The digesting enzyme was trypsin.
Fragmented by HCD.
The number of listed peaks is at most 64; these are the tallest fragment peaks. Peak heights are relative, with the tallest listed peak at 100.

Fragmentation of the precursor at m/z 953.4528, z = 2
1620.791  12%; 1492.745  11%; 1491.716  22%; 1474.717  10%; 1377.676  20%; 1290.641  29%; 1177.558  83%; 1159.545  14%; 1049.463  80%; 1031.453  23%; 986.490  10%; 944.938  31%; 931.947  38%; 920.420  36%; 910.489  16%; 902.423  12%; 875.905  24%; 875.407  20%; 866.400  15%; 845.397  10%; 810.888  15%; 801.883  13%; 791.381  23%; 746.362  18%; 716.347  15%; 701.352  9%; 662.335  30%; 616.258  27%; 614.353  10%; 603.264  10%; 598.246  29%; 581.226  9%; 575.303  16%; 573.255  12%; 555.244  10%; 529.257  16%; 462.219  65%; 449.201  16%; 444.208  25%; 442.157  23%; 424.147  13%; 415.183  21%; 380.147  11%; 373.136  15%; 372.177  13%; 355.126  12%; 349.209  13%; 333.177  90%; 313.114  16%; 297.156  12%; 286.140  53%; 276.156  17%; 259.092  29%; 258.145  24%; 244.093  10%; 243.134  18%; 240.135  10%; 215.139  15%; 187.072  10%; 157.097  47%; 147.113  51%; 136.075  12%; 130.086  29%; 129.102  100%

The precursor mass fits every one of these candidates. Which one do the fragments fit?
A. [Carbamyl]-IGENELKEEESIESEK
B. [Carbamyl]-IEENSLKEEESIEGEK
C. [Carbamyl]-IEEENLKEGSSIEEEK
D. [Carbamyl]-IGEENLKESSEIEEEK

[Carbamyl]-IEENSLKEEESIEGEK, option B. Count of matched b and y ions: 4 for A, 20 for B, 10 for C and 4 for D.

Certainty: 99%
Identified fragments:
a1: 129.102
y1-NH3: 130.086
y1: 147.113
b1: 157.097
internal EG: 187.072
internal IE-CO: 215.139
internal IE: 243.134
internal EN: 244.093
a2: 258.145
internal EE: 259.092
y2: 276.156
b2: 286.140
y3: 333.177
internal EEN-H2O: 355.126
internal EEN: 373.136
b3: 415.183
y4-H2O: 444.208
y4: 462.219
y5: 575.303
b5-H2O: 598.246
b5: 616.258
y6: 662.335
y13^2: 746.362
y7: 791.381
y14-H2O^2: 801.883
y14^2: 810.888
y15-H2O^2: 866.400
y15^2: 875.407
y15^2 isotope: 875.905
y8: 920.420
precursor-NH3^2: 944.938
y9-H2O: 1031.453
y9: 1049.463
y10-H2O: 1159.545
y10: 1177.558
y11: 1290.641
y12: 1377.676
y13: 1491.716